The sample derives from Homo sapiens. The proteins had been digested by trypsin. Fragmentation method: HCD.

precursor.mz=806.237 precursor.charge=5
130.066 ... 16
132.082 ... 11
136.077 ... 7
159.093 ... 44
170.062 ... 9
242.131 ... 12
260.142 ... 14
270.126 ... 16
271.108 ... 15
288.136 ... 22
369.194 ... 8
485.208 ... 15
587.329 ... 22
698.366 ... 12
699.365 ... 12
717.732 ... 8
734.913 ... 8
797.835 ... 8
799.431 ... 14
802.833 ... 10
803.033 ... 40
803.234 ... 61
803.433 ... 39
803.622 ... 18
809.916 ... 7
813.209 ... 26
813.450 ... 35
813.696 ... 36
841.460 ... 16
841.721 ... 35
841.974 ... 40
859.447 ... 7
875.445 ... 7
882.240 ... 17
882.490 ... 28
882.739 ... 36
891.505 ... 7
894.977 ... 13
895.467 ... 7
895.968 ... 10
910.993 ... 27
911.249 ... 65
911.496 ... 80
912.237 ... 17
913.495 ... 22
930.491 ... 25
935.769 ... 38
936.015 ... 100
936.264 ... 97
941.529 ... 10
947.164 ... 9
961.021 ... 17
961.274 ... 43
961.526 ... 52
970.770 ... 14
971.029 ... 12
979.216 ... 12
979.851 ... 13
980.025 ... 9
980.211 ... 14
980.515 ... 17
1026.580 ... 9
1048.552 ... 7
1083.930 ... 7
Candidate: WTVDYLSQVGGKKEVKIHVAAVAQMDFISKNFVYR
Confidence: 0.90
Lower-ranked matches: none found
Elemental formula: C186H288N48O50S | Calculated monoisotopic mass: 4026.1190 Da | Bonds covered: 13 of 34 | Neutral mass: 4026.149 Da | Order taken from the database: W1-T2, V3-L6, S7-V9, G10-I17, A23-D26, S29-K30, N31-R35
Fragment annotation: 698.37 (y5), 913.50 (y7), 1026.58 (y8), 587.33 (y9++), 809.92 (y13++), 859.45 (y14++), 894.98 (y15++), 930.49 (y16++), 980.03 (y17++), 1048.55 (y18++), 699.37 (y18+++), 979.22 (y26+++), 1083.93 (y29+++), 288.14 (b2), 270.13 (b2-H2O), 369.19 (b3-H2O), 260.14 (a2), 802.83 (precursor-NH3^5), 136.08 (imm. Y), 159.09 (imm. W), 803.03 (precursor-NH3^5 iso1), 803.23 (precursor-NH3^5 iso2), 803.43 (precursor-NH3^5 iso3)